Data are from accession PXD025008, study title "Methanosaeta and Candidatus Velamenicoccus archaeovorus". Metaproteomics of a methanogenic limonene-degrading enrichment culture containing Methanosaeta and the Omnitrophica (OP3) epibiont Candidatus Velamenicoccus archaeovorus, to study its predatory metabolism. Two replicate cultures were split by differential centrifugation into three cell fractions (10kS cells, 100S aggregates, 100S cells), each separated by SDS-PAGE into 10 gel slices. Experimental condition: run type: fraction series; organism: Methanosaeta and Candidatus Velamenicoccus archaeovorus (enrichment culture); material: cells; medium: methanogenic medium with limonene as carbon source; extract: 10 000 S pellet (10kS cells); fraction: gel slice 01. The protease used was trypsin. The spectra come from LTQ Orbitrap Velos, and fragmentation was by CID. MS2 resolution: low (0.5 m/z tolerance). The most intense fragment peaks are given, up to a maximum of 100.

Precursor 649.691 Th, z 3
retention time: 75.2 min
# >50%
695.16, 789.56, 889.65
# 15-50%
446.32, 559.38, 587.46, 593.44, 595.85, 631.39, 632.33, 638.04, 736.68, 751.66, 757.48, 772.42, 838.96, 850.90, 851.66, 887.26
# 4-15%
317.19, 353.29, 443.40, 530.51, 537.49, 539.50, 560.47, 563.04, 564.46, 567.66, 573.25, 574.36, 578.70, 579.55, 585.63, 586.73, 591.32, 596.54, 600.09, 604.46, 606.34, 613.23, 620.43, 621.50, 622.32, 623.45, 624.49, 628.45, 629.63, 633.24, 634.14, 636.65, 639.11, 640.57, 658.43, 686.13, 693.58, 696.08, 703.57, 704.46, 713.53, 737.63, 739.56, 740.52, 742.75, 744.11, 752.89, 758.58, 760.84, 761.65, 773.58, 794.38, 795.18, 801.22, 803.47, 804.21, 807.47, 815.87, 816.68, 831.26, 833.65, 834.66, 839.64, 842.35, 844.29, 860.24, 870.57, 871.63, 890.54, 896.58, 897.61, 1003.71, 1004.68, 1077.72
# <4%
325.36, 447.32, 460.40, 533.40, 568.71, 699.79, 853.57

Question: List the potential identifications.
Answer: LDITTNVLGTFNVLEAAR
Certainty: 0.99

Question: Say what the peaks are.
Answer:
* 317.19 = y3
* 443.40 = b4
* 446.32 = y4
* 447.32 = y4 isotope
* 559.38 = y5
* 560.47 = y5 isotope
* 579.55 = b11-H2O++
* 595.85 = y11++
* 636.65 = b12-H2O++ or y12-H2O++
* 658.43 = y6 or b6
* 686.13 = b13-H2O++
* 695.16 = b13++
* 744.11 = y14-H2O++
* 751.66 = b14++
* 757.48 = b7
* 758.58 = b7 isotope
* 772.42 = y7
* 773.58 = y7 isotope
* 860.24 = y16++
* 870.57 = b8
* 887.26 = b17++
* 1077.72 = y10

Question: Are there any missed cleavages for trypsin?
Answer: None were missed.

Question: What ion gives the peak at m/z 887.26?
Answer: m/z 887.26 represents b17++, namely the first 17 residues (LDITTNVLGTFNVLEAA), charge 2+.

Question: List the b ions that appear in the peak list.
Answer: b4, b7, b8, b13, b14 and b17.